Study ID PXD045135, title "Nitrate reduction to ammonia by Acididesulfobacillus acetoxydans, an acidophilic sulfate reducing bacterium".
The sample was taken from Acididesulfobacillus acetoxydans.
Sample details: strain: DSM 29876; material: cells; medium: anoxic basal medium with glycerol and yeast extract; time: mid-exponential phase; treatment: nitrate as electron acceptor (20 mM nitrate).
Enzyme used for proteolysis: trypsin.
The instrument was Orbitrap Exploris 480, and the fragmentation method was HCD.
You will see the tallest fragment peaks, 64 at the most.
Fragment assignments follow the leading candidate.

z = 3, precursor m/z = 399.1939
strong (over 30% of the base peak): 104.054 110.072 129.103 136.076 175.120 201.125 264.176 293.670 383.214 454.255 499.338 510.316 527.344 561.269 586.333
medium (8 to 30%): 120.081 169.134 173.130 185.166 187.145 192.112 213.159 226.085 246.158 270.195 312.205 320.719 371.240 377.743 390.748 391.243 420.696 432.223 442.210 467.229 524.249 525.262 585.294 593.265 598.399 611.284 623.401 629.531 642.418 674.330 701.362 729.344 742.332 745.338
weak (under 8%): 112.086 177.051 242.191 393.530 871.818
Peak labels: 175.12 = y1, 246.16 = y2, 383.21 = y3, 192.11 = y3++, 454.26 = y4, 585.29 = y5, 729.34 = y7, 226.09 = b2, 467.23 = b4, 524.25 = b5, 611.28 = b6, 742.33 = b7, 420.70 = y8-NH3++, 525.26 = y10-H2O++, 593.27 = b6-H2O, 104.05 = M immonium, 110.07 = H immonium, 112.09 = R-NH3 immonium
Possible peptides:
1) QD[Dehydrated]IQGSMAHAR (70%)
2) QDIQGS[Dehydrated]MAHAR (15%)
Positional isomers that this scan does not fully resolve.
Source protein: Argininosuccinate lyase (argH, A0A8S0WM05)
Location: 32-42
Precursor neutral mass: 1194.560 Da